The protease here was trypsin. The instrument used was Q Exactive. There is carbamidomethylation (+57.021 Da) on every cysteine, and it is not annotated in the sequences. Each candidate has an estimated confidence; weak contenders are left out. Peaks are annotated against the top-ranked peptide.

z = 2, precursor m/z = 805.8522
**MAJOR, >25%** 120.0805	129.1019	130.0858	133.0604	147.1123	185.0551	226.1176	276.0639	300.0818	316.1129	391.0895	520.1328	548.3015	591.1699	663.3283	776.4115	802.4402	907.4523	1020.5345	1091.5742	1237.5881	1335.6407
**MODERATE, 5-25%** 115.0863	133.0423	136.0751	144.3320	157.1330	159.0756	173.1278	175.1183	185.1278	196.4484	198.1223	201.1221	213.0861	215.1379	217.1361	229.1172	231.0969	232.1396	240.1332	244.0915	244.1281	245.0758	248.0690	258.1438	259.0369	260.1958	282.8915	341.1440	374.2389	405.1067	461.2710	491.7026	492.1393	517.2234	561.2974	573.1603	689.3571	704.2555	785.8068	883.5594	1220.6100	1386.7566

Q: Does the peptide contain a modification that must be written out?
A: No.

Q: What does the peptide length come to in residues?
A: A total of 14 residues.

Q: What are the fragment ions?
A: 907.45 = y8, 129.10 = y1-H2O, 663.33 = y6, 776.41 = y7, 276.06 = b2, 1020.53 = y9, 391.09 = b3, 316.11 = DEA internal, 548.30 = y5, 1091.57 = y10, 147.11 = y1, 591.17 = b5, 520.13 = b4, 1335.64 = y12, 130.09 = y1-NH3, 245.08 = DE internal, 248.07 = a2, 405.11 = CDE internal, 461.27 = y4, 1220.61 = y11, 260.20 = y2, 704.26 = b6, 201.12 = ID-CO internal, 374.24 = y3, 133.04 = immonium C(cam), 573.16 = b5-H2O, 229.12 = ID internal, 185.13 = AL internal, 492.14 = a4, 157.13 = AL-CO internal

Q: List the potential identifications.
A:
1. DCDEALMIDSSNIK (99%)